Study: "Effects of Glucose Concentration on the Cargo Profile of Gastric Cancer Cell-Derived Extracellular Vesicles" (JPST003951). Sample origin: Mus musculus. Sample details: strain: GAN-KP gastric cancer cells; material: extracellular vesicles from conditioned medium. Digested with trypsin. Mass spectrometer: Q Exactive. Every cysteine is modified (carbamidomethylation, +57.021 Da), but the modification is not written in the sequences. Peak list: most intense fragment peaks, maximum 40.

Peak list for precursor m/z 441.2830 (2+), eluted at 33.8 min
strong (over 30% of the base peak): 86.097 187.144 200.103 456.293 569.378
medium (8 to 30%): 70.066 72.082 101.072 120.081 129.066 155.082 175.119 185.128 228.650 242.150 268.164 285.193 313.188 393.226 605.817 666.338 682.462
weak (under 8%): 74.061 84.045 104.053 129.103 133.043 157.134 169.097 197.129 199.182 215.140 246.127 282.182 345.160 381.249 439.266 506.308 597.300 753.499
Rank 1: AGALLPAIR - 99%
Neutral mass: 880.551 Da
Order taken from the database: A1-G2, P6-I8
Peak assignments: 70.066 imm. P, 86.097 imm. L/I, 101.072 a2, 129.066 b2, 157.134 int(AL-CO), 169.097 int(PA), 175.119 y1, 185.128 int(AL), 200.103 b3, 228.650 y4++, 242.150 int(GAL), 282.182 int(LPA), 285.193 y5++, 313.188 b4, 439.266 y4-NH3, 456.293 y4, 569.378 y5, 682.462 y6, 753.499 y7